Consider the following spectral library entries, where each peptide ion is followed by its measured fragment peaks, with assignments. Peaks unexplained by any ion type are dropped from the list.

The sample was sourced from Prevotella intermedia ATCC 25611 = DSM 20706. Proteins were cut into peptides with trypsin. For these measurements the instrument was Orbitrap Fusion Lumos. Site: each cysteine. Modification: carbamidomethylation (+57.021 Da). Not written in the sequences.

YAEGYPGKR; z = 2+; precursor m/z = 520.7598
84.080	8	Imm-K-17
102.055	9	Imm-E
136.075	100	Imm-Y
175.119	15	y1
201.087	6	int(AE)
207.113	73	a2
229.148	6	y4^2+
235.108	45	b2
394.706	15	y7-18^2+
403.711	12	y7^2+
439.230	15	y8^2+
440.262	7	y4-17
457.288	66	y4
620.351	12	y5
677.373	55	y6
788.404	8	y7-18
806.415	80	y7
877.452	35	y8
Assignment confidence: 99%

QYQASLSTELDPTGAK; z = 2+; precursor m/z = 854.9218
101.071	16	a1
129.102	76	y1-18
130.086	22	y1-17
136.076	18	Imm-Y
147.113	38	y1
264.134	23	a2
292.130	14	b2
402.177	16	b3-18
403.162	38	b3-17
420.188	14	b3
455.263	15	y5-18
473.273	100	y5
701.385	15	y7
1018.510	35	y10
1131.590	14	y11
1218.615	29	y12
Assignment confidence: 99%

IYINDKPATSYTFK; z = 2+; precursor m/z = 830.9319
120.080	9	Imm-F
129.102	32	y1-18
130.086	7	y1-17
136.075	29	Imm-Y
147.112	18	y1
228.134	7	int(IN)
244.129	7	int(DK)
249.160	62	a2
277.154	66	b2
294.181	14	y2
343.161	12	int(IND)
358.172	8	int(NDK)
390.238	6	b3
395.229	13	y3
506.224	6	int(YIND)
558.291	7	y4
619.305	5	b5
636.317	11	y11^2+
645.321	8	y5
692.859	14	y12^2+
746.371	10	y6
774.390	15	y13^2+
817.405	5	y7
822.420	5	precursor-17^2+
896.450	11	y8-18
914.460	100	y8
1042.555	17	y9
1157.582	14	y10
1254.599	7	y11-17
1271.622	25	y11
1384.707	12	y12
Assignment confidence: 99%

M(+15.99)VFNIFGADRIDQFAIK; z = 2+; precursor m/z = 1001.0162
120.080	42	Imm-F
129.102	33	y1-18
130.086	22	y1-17
147.113	50	y1
219.116	100	a2
247.111	62	b2
260.197	45	y2
262.118	34	int(FN)
330.181	18	b3-64
331.234	27	y3
394.180	35	b3
444.222	18	b4-64
508.222	25	b4
606.361	14	y5
621.306	16	b5
969.019	35	precursor-64^2+
969.518	59	precursor-64^2+ M+1
990.572	14	y8
1233.656	52	y11
1380.725	67	y12
1493.801	14	y13
Assignment confidence: 99%

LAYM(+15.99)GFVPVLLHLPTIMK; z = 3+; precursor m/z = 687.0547
110.071	37	Imm-H
120.080	66	Imm-F
129.102	54	y1-18
130.086	21	y1-17
136.075	100	Imm-Y
157.133	30	a2
177.102	20	int(GF-28)
185.128	28	b2
197.128	19	int(VP)
205.097	17	int(GF)
251.150	27	int(LH)
278.153	16	y2
352.132	42	int(M(+15.99)GF)
420.244	16	y7^2+
589.338	61	y5
631.391	35	y11^2+
673.442	31	int(PVLLHL)
680.920	22	y12^2+
702.422	26	y6
839.484	31	y7
952.563	20	y8
1065.644	20	y9
1261.770	90	y11
Assignment confidence: 99%